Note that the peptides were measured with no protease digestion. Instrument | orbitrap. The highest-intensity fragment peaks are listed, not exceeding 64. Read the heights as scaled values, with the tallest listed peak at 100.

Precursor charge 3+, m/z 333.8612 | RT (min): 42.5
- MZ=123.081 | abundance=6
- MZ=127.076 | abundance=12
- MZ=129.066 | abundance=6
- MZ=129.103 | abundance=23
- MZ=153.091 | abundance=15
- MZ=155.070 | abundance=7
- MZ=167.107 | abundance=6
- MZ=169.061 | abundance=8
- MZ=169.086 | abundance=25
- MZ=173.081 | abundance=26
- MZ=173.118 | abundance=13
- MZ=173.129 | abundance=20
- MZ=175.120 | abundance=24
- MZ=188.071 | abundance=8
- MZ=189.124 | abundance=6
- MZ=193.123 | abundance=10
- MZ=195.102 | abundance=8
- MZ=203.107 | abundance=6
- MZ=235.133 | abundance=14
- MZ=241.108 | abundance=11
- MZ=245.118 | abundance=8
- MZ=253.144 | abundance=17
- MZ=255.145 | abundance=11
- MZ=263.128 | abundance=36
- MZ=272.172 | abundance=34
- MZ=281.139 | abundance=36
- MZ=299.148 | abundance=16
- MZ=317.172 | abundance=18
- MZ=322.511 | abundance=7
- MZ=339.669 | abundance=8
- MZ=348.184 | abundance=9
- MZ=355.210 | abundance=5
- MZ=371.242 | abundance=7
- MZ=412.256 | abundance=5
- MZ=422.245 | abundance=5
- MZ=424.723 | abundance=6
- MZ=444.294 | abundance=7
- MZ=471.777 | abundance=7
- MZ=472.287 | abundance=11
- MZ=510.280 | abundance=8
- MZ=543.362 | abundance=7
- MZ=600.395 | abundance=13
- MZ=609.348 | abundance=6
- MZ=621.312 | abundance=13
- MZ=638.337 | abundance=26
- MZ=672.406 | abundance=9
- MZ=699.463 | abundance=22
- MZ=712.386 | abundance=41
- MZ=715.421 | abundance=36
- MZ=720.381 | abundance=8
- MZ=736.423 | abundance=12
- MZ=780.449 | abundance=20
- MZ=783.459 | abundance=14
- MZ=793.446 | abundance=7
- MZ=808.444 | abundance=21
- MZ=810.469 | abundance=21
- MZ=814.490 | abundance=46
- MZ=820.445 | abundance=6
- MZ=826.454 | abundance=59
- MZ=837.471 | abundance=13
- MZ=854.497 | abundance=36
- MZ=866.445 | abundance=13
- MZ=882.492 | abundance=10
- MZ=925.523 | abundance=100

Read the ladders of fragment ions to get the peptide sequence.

For the precursor at m/z 333.8612 in charge state 3+, the neutral mass is 998.562 Da.

y series, C-terminal end first, starting from the mass of water plus a proton (19.018):
y2 189.124: +170.106 = a gap, perhaps A + V, or G + L/I
y4 444.294: +255.170 = a gap, perhaps R + V
y5 543.362: +99.068 = V
y6 699.463: +156.101 = R
y7 814.490: +115.027 = D
From the last y ion to the whole peptide (MH+): 185.08 = a gap, perhaps A + N, or G + Q

From the N-terminus, the b series, with one proton (1.007) as its origin:
b(n) 712.386: +711.379 = a stretch that the mass alone does not identify
b(n) 882.492: +170.106 = a gap, perhaps A + V, or G + L/I
The gap from the last b ion to the whole peptide (MH+, less water) is 99.07, which corresponds to V

Given the precursor mass, the b ion at 712.386 and the y ion at 444.294 break bonds that are 156.10 apart: R
Given the precursor mass, the b ion at 712.386 and the y ion at 189.124 break bonds that are 99.07 apart: V
Given the precursor mass, the b ion at 882.492 and the y ion at 189.124 break bonds that are 71.04 apart: A

Reading, N- to C-terminus: {185.08}DRVRVAV (unresolved stretches are given as masses).

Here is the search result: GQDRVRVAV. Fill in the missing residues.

185.08 Da is GQ, whose residues add up to 185.080.
Peptide mass: 998.562 Da (calculated).

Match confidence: 0.95
Other candidates: VGQDRVRVA, probability 0.05
Explained peaks for the leading candidate:
169.061  b2-NH3
189.124  y2
348.184  b6-NH3++
444.294  y4
471.777  y8++
543.362  y5
699.463  y6
712.386  b6
793.446  b7-H2O
814.490  y7
854.497  a8
882.492  b8
925.523  y8-NH3